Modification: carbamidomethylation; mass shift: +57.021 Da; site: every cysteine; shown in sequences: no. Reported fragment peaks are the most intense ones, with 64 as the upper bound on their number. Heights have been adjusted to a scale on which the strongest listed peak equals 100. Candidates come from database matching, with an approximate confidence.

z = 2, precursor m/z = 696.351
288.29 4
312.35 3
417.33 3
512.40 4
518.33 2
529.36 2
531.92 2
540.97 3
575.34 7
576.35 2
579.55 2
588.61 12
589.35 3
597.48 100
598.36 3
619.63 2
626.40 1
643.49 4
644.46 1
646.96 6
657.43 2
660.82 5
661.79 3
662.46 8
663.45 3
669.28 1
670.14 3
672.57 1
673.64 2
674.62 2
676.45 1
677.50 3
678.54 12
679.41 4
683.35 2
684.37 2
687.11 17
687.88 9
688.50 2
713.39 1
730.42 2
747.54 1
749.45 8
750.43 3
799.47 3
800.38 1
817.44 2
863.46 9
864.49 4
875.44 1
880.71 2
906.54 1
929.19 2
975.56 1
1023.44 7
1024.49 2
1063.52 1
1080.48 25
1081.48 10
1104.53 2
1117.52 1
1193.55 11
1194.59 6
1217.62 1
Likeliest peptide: VVLGCNSSGTELR (0.99)
PTMs: only the fixed ones
Formula: C56H98N18O21S
Calculated monoisotopic mass: 1390.6875 Da
Share of listed intensity explained: 75%
Cleavages seen: 12 of 12
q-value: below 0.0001
Observed mass: 1390.687 Da
Residues the ladder does not order: none
Fragment annotation:
  288.29 y2
  312.35 b3
  417.33 y3
  518.33 y4
  540.97 y10²⁺
  575.34 y5
  576.35 y5 M+1
  588.61 y11-H2O²⁺
  597.48 y11²⁺
  643.49 b6
  646.96 y12²⁺
  662.46 y6
  663.45 y6 M+1
  687.11 prec-H2O²⁺
  730.42 b7
  749.45 y7
  750.43 y7 M+1
  799.47 b8-H2O
  817.44 b8
  863.46 y8
  864.49 y8 M+1
  1023.44 y9
  1024.49 y9 M+1
  1080.48 y10
  1081.48 y10 M+1
  1104.53 b11
  1193.55 y11
  1194.59 y11 M+1
  1217.62 b12

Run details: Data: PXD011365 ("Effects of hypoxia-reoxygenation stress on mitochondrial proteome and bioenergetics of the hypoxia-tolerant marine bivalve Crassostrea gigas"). Species sampled: Magallana gigas. Sample conditions: material: gill mitochondria; extract: phosphoprotein-enriched mitochondrial proteins. Proteins were subjected to digestion with trypsin. Peptide fragmentation: CID. MS2 resolution: low (0.5 m/z tolerance).